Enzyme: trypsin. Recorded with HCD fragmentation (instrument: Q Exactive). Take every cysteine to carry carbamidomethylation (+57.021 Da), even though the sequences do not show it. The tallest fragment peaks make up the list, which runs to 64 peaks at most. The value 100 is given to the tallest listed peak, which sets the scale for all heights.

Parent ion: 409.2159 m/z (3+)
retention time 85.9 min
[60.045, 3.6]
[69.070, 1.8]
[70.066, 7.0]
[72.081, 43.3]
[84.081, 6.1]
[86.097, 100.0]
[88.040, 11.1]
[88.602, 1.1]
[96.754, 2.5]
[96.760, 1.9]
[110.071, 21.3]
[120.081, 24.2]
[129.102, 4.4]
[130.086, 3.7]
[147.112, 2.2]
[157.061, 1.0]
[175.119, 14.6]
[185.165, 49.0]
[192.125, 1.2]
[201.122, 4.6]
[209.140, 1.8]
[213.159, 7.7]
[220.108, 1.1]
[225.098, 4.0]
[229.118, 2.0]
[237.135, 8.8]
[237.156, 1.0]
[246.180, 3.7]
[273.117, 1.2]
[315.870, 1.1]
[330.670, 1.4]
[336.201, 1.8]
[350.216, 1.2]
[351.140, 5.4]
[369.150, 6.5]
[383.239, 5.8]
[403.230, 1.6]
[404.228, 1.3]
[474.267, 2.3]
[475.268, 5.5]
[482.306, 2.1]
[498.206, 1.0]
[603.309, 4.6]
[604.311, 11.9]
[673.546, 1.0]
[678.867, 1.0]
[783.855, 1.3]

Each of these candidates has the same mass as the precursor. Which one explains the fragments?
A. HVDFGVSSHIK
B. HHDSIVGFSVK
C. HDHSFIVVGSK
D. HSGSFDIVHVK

Option D: HSGSFDIVHVK. Ion types: b and y; matched: 2 for A, 2 for B, 1 for C and 7 for D.

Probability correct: 99%
Marked peaks: 147.112: y_1; 246.180: y_2; 383.239: y_3; 192.125: y_3(2+); 482.306: y_4; 225.098: b_2; 369.150: b_4; 129.102: y_1-H2O; 130.086: y_1-NH3; 351.140: b_4-H2O; 498.206: b_5-H2O; 185.165: int. IV-CO; 201.122: int. DI-CO; 209.140: int. VH-CO; 213.159: int. IV; 229.118: int. DI; 237.135: int. VH; 336.201: int. VHV; 350.216: int. IVH; 60.045: immonium S; 72.081: immonium V; 84.081: immonium K-NH3; 86.097: immonium L/I; 88.040: immonium D; 110.071: immonium H; 120.081: immonium F